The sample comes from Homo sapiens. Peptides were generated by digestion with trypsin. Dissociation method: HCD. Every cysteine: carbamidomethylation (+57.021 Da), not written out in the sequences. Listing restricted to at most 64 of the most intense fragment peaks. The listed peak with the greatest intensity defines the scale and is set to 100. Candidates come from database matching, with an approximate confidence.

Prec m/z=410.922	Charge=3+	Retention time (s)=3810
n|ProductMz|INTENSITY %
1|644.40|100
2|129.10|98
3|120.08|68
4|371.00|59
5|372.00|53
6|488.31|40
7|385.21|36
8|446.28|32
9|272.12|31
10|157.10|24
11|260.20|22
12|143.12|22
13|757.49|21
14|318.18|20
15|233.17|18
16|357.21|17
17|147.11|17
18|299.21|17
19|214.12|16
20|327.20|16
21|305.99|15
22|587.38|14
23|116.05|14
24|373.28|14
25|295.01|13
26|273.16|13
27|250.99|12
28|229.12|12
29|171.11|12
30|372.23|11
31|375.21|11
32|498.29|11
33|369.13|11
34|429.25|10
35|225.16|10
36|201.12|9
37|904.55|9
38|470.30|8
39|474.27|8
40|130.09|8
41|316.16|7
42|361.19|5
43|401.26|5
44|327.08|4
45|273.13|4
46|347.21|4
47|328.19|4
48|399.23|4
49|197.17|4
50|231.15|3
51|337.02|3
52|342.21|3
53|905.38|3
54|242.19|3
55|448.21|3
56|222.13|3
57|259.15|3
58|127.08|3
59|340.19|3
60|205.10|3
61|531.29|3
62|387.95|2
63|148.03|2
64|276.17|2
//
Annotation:
  147.11 y1 +K
  260.20 y2 +I
  373.28 y3 +L
  488.31 y4 +D
  587.38 y5 +V
  644.40 y6 +G
  757.49 y7 +I
  904.55 y8 +F
  157.10 b2 +GV
  214.12 b3 +G
  327.20 b4 +L
  474.27 b5 +F
  130.09 y1-NH3
  242.19 y2-H2O
  470.30 y4-H2O
  129.10 a2
  299.21 a4
  446.28 a5
  143.12 int. GL-CO
  171.11 int. GL
  201.12 int. DL-CO
  229.12 int. DL
  272.12 int. GVD
  318.18 int. GLF
  328.19 int. VDL
  385.21 int. IGVD
  120.08 imm. F
Match: GVGLFIGVDLIK
Reliability: 99%
Other possibilities: nothing close
Elemental formula: C59H99N13O15
Share of listed intensity explained: 66%
Bond coverage: 10 of 11
Protein's organism: Homo sapiens
Neutral mass: 1229.744 Da
Order taken from the database: G1-V2